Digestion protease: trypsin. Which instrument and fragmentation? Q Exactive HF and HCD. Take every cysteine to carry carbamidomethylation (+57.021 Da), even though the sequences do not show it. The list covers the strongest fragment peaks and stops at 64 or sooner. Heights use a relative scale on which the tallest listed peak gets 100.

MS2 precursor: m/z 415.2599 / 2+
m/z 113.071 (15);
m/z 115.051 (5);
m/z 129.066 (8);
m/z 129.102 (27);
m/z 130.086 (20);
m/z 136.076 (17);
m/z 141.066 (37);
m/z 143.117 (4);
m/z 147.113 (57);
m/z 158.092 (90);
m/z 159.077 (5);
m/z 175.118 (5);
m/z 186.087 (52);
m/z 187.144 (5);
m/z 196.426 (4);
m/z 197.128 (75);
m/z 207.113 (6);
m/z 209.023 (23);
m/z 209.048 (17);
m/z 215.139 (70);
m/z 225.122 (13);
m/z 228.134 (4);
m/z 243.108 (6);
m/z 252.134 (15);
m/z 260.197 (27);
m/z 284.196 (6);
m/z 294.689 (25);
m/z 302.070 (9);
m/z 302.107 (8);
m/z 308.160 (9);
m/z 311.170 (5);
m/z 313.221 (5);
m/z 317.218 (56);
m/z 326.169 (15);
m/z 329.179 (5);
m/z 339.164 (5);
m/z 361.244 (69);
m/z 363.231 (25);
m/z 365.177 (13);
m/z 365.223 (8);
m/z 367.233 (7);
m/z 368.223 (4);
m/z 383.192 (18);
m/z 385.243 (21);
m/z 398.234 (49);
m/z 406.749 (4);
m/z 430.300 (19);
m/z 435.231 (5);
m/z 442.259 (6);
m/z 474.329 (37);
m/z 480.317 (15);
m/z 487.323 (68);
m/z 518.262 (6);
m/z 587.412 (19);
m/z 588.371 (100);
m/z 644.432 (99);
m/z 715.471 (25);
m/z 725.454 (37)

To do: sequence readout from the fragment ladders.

Since the precursor at m/z 415.2599 has charge 2+, its neutral mass is 828.505 Da.

In the y series, reading runs from the C-terminus and begins at water plus a proton (19.018):
y1 147.113: +128.095 = K
y2 260.197: +113.084 = L/I
y3 361.244: +101.047 = T
y4 474.329: +113.085 = L/I
y5 587.412: +113.083 = L/I
y6 644.432: +57.020 = G
y7 715.471: +71.039 = A
Whole peptide (MH+) minus the last y ion: 114.04 = N

Beginning at a proton (1.007), read the b ions from the N-terminus:
b2 186.087: +185.080 = a gap (could be A + N, or G + Q, in either order)
b3 243.108: +57.021 = G

The peptide matched here is NAGLITLK; its mass is calculated as 828.507 Da. The masses do not tell L from I, so that choice is not read from the ladders.

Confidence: 99%
Fragment ions: 129.102 y1-H2O | 130.086 y1-NH3 | 147.113 y1 | 158.092 a2 | 186.087 b2 | 243.108 b3 | 260.197 y2 | 284.196 int. GLI | 339.164 b4-NH3 | 361.244 y3 | 385.243 int. GLIT | 406.749 parent-NH3 2+ | 474.329 y4 | 587.412 y5 | 644.432 y6 | 715.471 y7
Likely interfering peptide: EITGLGLK, 2+, precursor 415.75. Ions: 317.218 y3 | 430.300 y4 | 487.323 y5 | 588.371 y6